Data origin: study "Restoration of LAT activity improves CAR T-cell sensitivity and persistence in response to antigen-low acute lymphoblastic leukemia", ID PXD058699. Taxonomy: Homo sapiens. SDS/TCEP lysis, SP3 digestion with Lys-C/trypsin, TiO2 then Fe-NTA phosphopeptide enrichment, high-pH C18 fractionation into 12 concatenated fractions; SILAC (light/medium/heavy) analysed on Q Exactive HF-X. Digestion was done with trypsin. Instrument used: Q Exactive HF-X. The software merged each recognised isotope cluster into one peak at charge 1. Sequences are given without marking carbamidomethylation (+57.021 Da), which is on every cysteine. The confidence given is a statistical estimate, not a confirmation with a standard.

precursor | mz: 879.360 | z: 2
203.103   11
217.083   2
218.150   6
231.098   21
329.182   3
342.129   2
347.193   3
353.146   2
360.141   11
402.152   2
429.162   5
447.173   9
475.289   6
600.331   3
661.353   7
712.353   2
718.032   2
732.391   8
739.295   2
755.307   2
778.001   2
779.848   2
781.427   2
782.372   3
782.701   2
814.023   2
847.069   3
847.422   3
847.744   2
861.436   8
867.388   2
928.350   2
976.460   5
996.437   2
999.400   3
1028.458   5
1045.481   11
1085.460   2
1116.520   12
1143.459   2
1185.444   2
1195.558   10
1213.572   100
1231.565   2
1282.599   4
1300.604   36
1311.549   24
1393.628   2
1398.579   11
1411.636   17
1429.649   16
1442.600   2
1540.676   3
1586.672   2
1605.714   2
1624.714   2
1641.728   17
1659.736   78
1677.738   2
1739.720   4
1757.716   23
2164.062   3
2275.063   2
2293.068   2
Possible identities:
1. TEESPAS[+79.9663]DEAGEKEAK - very strong
PTMs: phosphorylation on S7; Formula: C67H109N18O35P; Matched intensity: 65%; Bond coverage: 11 of 15; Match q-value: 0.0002; Precursor neutral mass: 1756.705 Da; Order taken from the database: T1-E2, P5-A6, G11-E12, A15-K16
Ions assigned:
m/z 203.103: a2
m/z 217.083: ES internal
m/z 218.150: y2
m/z 231.098: b2
m/z 329.182: y3-H2O
m/z 342.129: b3-H2O
m/z 347.193: y3
m/z 360.141: b3
m/z 429.162: b4-H2O
m/z 447.173: b4
m/z 475.289: y4
m/z 661.353: y6
m/z 732.391: y7
m/z 755.307: y14-H2O 2+
m/z 779.848: y15-H3PO4 2+
m/z 861.436: y8
m/z 928.350: b9-H3PO4
m/z 976.460: y9
m/z 999.400: b10-H3PO4
m/z 1045.481: y10-H3PO4
m/z 1116.520: y11-H3PO4
m/z 1143.459: y10
m/z 1213.572: y12-H3PO4
m/z 1300.604: y13-H3PO4
m/z 1311.549: y12
m/z 1398.579: y13
m/z 1429.649: y14-H3PO4
m/z 1442.600: b14-H3PO4
m/z 1757.716: prec